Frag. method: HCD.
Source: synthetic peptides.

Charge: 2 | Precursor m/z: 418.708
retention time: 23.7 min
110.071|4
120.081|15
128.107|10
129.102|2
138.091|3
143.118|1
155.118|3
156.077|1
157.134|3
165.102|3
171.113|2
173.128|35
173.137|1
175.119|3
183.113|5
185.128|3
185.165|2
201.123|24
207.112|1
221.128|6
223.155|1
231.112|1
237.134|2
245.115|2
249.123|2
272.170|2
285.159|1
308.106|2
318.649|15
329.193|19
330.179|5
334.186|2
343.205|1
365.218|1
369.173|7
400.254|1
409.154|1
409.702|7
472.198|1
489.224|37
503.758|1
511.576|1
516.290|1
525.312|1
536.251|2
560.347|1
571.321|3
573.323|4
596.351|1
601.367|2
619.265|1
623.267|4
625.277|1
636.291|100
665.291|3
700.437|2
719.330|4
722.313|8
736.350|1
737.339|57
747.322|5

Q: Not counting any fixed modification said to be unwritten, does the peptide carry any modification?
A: Yes, the peptide is modified: carbamidomethylation on C4.

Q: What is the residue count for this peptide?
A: 7 residues in total.

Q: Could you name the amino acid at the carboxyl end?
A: It is arginine (R).

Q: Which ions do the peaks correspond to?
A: 175.12 (y1) | 272.17 (y2) | 329.19 (y3) | 489.22 (y4) | 245.12 (y4(2+)) | 636.29 (y5) | 318.65 (y5(2+)) | 737.34 (y6) | 369.17 (y6(2+)) | 201.12 (b2) | 472.20 (y4-NH3) | 619.27 (y5-NH3) | 719.33 (y6-H2O) | 183.11 (b2-H2O) | 330.18 (b3-H2O) | 173.13 (a2) | 409.70 (parent-H2O(2+)) | 221.13 (internal TF-CO) | 231.11 (internal TF-H2O) | 249.12 (internal TF) | 308.11 (internal FC(cam)) | 409.15 (internal TFC(cam)) | 120.08 (F immonium)

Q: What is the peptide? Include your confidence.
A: VTFC(cam)GPR
Reliability: 0.99

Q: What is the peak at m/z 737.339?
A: mz=737.339; ion=y6; description=the last 6 residues (TFCGPR), charge 1+

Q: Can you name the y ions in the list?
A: y1, y2, y3, y4, y5 and y6.

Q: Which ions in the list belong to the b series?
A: b2.